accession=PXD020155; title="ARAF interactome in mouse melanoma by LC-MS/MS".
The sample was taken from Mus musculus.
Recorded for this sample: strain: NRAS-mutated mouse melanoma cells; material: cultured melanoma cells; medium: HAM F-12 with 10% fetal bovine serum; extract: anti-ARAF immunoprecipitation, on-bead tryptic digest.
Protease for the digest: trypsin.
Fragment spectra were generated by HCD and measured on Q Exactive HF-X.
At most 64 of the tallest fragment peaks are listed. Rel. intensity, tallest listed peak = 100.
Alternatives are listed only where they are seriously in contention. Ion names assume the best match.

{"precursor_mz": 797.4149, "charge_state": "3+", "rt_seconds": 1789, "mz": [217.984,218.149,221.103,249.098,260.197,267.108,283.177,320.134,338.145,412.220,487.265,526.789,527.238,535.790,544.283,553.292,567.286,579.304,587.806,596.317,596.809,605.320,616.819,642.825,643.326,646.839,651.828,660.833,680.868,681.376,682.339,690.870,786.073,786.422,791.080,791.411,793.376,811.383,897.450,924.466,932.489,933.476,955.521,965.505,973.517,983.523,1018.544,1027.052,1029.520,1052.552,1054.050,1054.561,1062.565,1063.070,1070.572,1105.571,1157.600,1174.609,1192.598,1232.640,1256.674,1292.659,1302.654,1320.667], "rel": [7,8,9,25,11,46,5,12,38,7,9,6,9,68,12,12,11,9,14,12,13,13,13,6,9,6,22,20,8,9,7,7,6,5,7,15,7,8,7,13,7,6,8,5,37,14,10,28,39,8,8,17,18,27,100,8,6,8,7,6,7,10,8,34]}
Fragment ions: 260.197 y2; 973.517 y8; 487.265 y8++; 1070.572 y9; 535.790 y9++; 643.326 y11++; 1027.052 y18++; 1062.565 y19++; 267.108 b2; 338.145 b3; 791.411 b7; 1105.571 b10; 553.292 b10++; 1192.598 b11; 596.809 b11++; 1320.667 b12; 660.833 b12++; 955.521 y8-H2O; 1052.552 y9-H2O; 526.789 y9-H2O++; 1018.544 y18-NH3++; 1054.050 y19-NH3++; 249.098 b2-H2O; 320.134 b3-H2O; 544.283 b10-H2O++; 1174.609 b11-H2O; 587.806 b11-H2O++; 1302.654 b12-H2O; 651.828 b12-H2O++; 682.339 internal PPTEEK; 1063.070 y19++ iso1
Putative IDs:
1. EHAPIRSSLNSQPPTEEKEIK	0.90
Calculated mass: 2389.2238 Da | Precursor error: -0.4 ppm | Share of listed intensity explained: 68% | Bonds covered: 8 of 20